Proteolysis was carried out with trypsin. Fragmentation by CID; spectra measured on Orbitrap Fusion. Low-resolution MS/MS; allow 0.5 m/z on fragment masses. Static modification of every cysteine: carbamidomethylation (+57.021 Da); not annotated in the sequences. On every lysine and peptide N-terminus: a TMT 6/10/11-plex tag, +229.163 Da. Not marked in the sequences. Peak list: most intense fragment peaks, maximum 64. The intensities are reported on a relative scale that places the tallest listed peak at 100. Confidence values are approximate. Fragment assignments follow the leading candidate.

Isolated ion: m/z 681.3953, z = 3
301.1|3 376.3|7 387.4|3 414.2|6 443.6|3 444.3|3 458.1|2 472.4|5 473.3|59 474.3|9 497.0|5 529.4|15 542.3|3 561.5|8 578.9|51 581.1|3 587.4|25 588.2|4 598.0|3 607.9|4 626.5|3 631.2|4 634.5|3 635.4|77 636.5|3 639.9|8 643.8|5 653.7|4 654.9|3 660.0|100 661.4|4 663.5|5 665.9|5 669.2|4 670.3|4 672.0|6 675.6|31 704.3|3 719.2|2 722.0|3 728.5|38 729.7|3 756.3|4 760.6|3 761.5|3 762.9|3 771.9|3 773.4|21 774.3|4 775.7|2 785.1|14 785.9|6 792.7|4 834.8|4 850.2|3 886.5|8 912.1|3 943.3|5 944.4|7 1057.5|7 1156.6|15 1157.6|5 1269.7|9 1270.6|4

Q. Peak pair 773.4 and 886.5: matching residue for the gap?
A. They sit 113.1 apart, and that matches leucine or isoleucine (L/I) (residue mass 113.1).

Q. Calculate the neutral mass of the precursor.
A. Multiplying (m/z − 1.00728) by 3 gives a neutral mass of 2041.164 Da.

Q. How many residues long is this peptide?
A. The peptide has 15 residues.

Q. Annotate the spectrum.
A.
| m/z | ion |
|---|---|
| 301.1 | a1 |
| 376.3 | y1 |
| 473.3 | y2 |
| 474.3 | y2 M+1 |
| 529.4 | b9^2+ |
| 578.9 | b10^2+ |
| 587.4 | y3 |
| 588.2 | y3 M+1 |
| 635.4 | b11^2+ |
| 675.6 | parent-H2O^3+ |
| 728.5 | b12^2+ |
| 773.4 | y4 |
| 774.3 | y4 M+1 |
| 785.1 | b13^2+ |
| 886.5 | y5 |
| 944.4 | b8 |
| 1057.5 | b9 |
| 1156.6 | b10 |
| 1157.6 | b10 M+1 |
| 1269.7 | b11 |
| 1270.6 | b11 M+1 |

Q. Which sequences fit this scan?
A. VAVGSDADLVIWNPK
ID confidence: almost certain, 99%

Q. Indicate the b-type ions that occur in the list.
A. b8, b9, b10, b11, b12 and b13.